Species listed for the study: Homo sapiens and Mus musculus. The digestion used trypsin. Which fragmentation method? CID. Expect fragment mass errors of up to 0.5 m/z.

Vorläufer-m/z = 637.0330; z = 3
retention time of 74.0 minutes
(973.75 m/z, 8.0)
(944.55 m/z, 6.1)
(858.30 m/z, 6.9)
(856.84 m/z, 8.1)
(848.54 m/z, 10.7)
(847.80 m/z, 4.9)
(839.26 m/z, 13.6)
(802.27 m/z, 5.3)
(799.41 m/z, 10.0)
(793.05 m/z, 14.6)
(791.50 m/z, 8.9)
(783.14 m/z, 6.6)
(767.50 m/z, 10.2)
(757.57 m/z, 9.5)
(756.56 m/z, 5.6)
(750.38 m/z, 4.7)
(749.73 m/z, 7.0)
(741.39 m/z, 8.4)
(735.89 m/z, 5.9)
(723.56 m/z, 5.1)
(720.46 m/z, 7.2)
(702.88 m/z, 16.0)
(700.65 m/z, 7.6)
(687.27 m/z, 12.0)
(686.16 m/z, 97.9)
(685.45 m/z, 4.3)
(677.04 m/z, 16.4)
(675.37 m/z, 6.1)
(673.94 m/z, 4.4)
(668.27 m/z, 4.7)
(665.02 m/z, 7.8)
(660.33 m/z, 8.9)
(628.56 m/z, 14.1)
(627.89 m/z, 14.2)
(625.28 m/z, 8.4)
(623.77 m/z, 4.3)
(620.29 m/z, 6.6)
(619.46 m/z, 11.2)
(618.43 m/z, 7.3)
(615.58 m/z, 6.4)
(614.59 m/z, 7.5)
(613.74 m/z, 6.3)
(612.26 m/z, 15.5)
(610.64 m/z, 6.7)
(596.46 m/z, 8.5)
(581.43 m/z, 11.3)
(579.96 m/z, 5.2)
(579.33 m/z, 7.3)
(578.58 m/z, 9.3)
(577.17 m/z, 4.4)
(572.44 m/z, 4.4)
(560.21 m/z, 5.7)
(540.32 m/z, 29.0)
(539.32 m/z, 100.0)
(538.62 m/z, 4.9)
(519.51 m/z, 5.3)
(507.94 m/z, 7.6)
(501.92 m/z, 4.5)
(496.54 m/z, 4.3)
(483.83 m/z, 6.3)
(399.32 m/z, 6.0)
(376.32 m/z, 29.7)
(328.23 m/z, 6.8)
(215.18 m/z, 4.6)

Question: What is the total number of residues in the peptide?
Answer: The peptide has 16 residues.

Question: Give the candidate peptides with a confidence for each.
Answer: TILATGELGSLTNVYK(+229.16)
Confidence: high

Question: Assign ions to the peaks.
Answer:
- b(2), 215.18
- b(3), 328.23
- y(1), 376.32
- b(4), 399.32
- y(2), 539.32
- y(2) iso1, 540.32
- b(12)++, 579.33
- y(9)++, 612.26
- y(10)++ or b(14)-H2O++, 677.04
- b(14)++ or b(7), 686.16
- b(15)++, 767.50
- y(13)++, 791.50
- b(8), 799.41

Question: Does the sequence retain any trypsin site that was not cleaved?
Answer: None.

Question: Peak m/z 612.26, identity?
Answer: For m/z 612.26, the assignment is y(9)++: the last 9 residues (LGSLTNVYK), charge 2+.

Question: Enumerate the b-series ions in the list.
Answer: b2, b3, b4, b8, b12 and b15.

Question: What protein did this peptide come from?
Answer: Deoxyribose-phosphate aldolase (Dera, Q91YP3, Mus musculus), residues 189 to 204.